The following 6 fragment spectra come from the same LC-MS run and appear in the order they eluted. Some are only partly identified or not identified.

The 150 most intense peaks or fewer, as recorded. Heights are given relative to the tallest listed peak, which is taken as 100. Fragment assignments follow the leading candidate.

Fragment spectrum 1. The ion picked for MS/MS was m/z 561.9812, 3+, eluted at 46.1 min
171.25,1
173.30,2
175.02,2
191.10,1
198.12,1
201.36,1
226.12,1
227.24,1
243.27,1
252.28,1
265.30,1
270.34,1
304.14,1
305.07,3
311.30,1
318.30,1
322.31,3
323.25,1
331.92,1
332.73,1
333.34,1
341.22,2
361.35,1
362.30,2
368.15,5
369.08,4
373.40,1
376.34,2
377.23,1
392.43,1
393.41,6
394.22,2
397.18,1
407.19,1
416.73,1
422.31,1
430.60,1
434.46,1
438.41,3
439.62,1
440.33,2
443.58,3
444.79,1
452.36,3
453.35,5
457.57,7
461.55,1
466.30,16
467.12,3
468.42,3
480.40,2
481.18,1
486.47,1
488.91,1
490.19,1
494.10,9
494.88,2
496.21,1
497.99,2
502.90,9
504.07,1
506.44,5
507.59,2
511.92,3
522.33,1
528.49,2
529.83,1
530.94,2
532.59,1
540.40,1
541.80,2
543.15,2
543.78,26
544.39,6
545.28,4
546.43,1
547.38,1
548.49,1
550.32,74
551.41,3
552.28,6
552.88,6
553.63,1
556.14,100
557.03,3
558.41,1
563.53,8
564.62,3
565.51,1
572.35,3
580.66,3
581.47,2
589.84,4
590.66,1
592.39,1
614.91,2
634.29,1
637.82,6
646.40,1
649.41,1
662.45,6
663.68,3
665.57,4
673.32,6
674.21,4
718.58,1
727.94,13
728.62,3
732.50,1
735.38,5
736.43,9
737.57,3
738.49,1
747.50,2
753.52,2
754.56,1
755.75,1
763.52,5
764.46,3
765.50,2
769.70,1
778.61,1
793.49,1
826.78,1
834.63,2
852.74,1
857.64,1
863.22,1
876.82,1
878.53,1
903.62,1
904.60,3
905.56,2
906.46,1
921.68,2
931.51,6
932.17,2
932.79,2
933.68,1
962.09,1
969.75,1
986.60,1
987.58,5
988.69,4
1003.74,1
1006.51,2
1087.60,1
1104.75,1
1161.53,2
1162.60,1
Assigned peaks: 322.31: y2 +FR; 393.41: y3 +A; 506.44: y4 +L; 662.45: y6 +VG; 763.52: y7 +T; 931.51: y9 +PA; 466.30: y9^2; 727.94: y14^2; 511.92: b10^2; 440.33: b4-17; 736.43: b7-17; 502.90: b10-18^2; 556.14: p-18^3; 394.22: y3+i; 737.57: b7-17+i
Likeliest peptide: QTARPQAPATVGLAFR
Confidence: very high
Chemical formula: C74H122N24O21
Calculated mass: 1682.9216 Da
Precursor error: +0.1 ppm
Bond coverage: 7 of 15
Precursor neutral mass: 1682.922 Da
Stretches of unproven order: Q1-T2, A3-A7, P8-A9, V11-G12, F15-R16

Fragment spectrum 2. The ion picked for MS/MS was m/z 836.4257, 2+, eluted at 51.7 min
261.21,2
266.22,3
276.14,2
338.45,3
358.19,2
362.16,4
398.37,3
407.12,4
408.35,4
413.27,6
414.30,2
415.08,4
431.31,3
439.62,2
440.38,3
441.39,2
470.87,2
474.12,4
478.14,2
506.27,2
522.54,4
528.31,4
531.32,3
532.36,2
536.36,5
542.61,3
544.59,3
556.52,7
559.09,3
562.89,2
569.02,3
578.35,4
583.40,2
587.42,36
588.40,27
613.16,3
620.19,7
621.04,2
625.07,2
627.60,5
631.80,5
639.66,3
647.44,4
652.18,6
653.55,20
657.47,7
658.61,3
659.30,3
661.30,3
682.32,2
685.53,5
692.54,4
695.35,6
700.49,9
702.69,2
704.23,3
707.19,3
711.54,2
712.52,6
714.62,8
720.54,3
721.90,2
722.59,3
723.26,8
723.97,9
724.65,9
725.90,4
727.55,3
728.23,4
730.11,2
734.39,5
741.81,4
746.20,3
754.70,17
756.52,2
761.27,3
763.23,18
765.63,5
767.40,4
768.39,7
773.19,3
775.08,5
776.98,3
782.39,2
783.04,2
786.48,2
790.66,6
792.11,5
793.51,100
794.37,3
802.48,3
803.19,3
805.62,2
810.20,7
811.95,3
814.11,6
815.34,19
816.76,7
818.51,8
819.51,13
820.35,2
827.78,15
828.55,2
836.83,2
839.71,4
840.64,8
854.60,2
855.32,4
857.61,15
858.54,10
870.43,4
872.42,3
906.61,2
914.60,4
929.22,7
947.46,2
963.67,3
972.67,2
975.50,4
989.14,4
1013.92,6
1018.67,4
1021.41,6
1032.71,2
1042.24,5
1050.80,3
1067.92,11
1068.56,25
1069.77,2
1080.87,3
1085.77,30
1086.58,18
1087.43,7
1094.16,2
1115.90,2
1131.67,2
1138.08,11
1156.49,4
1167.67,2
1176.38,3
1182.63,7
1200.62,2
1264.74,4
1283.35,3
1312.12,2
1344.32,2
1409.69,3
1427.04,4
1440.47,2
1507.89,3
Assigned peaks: 587.42: y5; 700.49: y6 +I; 815.34: y7 +D; 914.60: y8 +V; 657.47: b6; 857.61: b8 +TV; 972.67: b9 +D; 1085.77: b10 +I; 840.64: b8-17; 1068.56: b10-17; 1507.89: b14-17; 827.78: p-18^2; 658.61: b6+i; 858.54: b8+i; 1086.58: b10+i
Likeliest peptide: TILSNQTVDIPENVE
Confidence: very high
Chemical formula: C71H118N18O28
Calculated mass: 1670.8363 Da
Precursor error: +0.3 ppm
Bond coverage: 5 of 14
Precursor neutral mass: 1670.837 Da
Stretches of unproven order: T1-Q6, P11-E15

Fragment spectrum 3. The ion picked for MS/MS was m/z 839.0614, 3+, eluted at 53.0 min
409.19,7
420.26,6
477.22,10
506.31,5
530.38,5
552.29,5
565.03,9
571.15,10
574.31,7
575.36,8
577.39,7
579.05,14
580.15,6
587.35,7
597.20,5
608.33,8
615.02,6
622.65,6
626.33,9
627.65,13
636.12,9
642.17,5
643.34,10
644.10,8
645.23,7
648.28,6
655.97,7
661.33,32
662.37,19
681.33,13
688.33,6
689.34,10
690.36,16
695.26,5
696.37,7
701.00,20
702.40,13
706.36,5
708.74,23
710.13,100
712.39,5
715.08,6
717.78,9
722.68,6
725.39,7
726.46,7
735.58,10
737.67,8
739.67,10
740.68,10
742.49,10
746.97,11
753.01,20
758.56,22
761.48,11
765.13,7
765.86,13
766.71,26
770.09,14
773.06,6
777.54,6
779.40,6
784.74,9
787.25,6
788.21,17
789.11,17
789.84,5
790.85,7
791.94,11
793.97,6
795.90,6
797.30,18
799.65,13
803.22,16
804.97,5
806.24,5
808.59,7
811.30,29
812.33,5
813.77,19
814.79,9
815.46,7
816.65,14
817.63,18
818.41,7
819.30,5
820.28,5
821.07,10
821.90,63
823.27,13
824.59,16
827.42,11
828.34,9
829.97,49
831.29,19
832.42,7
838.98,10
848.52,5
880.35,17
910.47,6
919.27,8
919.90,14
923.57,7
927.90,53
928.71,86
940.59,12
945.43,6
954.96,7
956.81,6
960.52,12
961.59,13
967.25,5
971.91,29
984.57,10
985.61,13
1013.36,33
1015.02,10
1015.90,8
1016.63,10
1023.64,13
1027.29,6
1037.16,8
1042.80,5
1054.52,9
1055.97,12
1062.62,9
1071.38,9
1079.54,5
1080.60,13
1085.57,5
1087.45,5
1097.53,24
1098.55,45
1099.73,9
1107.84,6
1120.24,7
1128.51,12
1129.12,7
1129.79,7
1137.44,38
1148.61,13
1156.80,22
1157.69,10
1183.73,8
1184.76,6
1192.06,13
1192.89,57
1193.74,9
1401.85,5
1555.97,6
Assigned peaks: 960.52: y10; 710.13: y14^2; 766.71: y15^2 +L; 927.90: y18^2 +PPE; 1015.02: y20^2 +SS; 1137.44: y22^2 +PF; 574.31: b5; 984.57: b9; 1097.53: b10 +L; 954.96: b17^2; 1055.97: b19^2 +DS; 1156.80: b22^2 +GGS; 1192.06: b23^2 +A; 821.90: y16-18^2; 643.34: b6-18; 661.33: b6 or y13^2
Likeliest peptide: IEPFSSPPELPDVM[Oxidation]KPQDSGGSAN
Confidence: very high
Chemical formula: C108H167N27O40S
Calculated mass: 2514.1584 Da
Precursor error: +1.6 ppm
Bond coverage: 11 of 23
Precursor neutral mass: 2514.162 Da
Stretches of unproven order: I1-E2, P3-F4, P7-E9, P11-M14, K15-Q17, D18-S19, G20-S22

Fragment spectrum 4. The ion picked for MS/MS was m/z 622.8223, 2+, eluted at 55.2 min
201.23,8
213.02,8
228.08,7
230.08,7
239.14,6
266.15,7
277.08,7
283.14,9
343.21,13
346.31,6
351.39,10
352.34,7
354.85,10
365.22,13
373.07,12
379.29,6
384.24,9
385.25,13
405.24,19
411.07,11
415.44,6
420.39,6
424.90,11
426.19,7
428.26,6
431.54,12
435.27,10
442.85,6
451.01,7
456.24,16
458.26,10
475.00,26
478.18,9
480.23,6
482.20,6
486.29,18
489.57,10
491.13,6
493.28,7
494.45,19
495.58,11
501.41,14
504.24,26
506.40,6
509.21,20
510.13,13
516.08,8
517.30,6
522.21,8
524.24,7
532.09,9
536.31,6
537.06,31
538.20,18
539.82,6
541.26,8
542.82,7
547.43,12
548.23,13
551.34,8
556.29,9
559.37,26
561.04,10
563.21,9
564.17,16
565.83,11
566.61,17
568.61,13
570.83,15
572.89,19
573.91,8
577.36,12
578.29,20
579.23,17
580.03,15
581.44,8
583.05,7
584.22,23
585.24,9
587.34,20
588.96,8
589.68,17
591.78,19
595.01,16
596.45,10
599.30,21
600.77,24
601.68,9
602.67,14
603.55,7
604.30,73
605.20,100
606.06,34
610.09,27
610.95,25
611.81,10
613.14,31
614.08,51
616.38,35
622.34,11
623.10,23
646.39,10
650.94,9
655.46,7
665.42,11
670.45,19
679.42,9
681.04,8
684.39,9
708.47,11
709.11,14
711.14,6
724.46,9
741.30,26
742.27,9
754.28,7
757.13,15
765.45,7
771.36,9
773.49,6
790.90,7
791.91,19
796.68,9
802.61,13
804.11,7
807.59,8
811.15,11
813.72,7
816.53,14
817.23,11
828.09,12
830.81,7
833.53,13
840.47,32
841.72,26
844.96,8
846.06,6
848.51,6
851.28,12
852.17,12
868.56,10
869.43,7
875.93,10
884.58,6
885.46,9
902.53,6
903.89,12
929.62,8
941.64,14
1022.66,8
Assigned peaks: 405.24: y4; 504.24: y5 +V; 902.53: y9; 343.21: b3 +DVQ; 456.24: b4 +I; 741.30: b7 +GDI; 840.47: b8 +V; 941.64: b9 +T; 428.26: a4; 614.08: p-18^2; 742.27: b7+i
Likeliest peptide: DVQIGDIVTVGE
Confidence: low
Precursor neutral mass: 1243.630 Da

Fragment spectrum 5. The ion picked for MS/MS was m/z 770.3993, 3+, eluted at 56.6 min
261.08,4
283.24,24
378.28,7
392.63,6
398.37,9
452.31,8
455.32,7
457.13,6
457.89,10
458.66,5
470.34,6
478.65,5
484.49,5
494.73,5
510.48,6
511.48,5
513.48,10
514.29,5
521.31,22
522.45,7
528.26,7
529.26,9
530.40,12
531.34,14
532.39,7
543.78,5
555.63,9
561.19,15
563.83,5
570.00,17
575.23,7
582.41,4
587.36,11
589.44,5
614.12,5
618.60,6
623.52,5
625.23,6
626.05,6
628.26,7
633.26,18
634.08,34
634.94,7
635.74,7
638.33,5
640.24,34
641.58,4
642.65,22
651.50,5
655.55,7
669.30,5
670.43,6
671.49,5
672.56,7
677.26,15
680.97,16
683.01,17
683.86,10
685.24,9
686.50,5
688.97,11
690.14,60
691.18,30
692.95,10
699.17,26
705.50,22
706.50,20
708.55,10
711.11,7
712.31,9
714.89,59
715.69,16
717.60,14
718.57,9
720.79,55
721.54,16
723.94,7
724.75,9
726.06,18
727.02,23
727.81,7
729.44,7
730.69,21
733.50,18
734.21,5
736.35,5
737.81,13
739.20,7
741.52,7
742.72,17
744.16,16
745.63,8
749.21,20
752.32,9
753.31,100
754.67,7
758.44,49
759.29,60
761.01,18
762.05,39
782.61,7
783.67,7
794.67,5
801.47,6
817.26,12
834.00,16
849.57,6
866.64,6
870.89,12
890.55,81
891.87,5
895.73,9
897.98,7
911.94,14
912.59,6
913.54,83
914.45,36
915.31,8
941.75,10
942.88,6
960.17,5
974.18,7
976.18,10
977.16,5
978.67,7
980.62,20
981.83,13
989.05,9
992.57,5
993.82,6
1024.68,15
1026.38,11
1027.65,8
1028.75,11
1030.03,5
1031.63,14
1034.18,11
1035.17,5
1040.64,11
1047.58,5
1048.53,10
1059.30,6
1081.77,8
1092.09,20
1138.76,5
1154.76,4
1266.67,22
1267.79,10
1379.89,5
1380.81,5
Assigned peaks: no ion series assigned
Likeliest peptide: no peptide assigned
Precursor neutral mass: 2308.176 Da

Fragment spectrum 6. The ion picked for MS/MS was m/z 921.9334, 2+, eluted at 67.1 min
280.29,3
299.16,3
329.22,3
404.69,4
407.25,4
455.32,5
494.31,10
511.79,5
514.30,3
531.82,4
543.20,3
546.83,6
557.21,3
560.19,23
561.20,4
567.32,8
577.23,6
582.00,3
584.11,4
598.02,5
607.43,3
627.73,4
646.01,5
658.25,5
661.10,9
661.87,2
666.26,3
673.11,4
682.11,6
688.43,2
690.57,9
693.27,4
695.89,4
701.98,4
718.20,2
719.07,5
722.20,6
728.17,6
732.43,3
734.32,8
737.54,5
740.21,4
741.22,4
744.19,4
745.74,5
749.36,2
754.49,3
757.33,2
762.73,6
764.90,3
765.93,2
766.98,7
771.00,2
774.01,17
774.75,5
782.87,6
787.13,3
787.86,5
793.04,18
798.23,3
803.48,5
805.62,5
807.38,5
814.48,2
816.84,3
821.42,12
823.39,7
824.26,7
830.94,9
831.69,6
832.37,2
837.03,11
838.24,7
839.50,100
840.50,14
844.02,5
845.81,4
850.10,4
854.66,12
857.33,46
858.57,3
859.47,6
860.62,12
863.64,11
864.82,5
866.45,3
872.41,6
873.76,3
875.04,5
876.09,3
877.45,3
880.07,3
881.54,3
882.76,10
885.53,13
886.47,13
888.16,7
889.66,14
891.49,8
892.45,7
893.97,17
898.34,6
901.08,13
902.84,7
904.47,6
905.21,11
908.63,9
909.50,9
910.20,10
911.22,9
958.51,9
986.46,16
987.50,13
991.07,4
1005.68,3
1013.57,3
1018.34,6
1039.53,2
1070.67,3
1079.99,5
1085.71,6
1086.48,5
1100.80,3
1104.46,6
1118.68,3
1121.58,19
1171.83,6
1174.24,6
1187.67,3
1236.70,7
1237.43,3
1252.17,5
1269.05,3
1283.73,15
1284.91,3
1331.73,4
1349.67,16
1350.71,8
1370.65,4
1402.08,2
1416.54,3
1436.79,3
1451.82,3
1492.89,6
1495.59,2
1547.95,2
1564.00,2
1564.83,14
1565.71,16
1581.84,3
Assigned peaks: 407.25: y3 +QLF; 494.31: y4 +S; 607.43: y5 +I; 885.53: y7 +YD; 986.46: y8 +T; 1283.73: y11 +PSI; 1370.65: y12 +S; 1581.84: y14 +PN; 560.19: b5; 857.33: b8 +PSI; 958.51: b9 +T; 1121.58: b10 +Y; 1349.67: b12 +DI; 1436.79: b13 +S; 455.32: b4-18; 543.20: b5-17; 839.50: b8-18; 1331.73: b12-18; 1564.83: b14 or y14-17; 561.20: b5+i; 840.50: b8-18+i; 987.50: y8+i; 1284.91: y11+i; 1350.71: b12+i
Likeliest peptide: M[Oxidation]NPNSPSITYDISQLF
Confidence: very high
Chemical formula: C81H123N19O28S
Calculated mass: 1841.8506 Da
Precursor error: +0.9 ppm
Bond coverage: 9 of 15
Precursor neutral mass: 1841.852 Da
Stretches of unproven order: M1-N2, P3-N4, P6-I8, Q14-F16

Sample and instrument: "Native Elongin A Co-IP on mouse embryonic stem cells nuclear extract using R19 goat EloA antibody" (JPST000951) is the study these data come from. The biological source of the sample is Mus musculus. Co-immunoprecipitation mass spectrometry was used to identify proteins associated with native Elongin A in mouse embryonic stem cell nuclear extract. Pull-downs with an anti-Elongin A antibody from wild-type cells were compared with the same pull-down from Elongin A null cells as a negative control, and each pull-down was cut into 5 gel sections. Protein digestion was performed with trypsin. How were the spectra acquired? On LTQ Orbitrap Velos, using CID. Fragment m/z values are accurate only to about 0.5.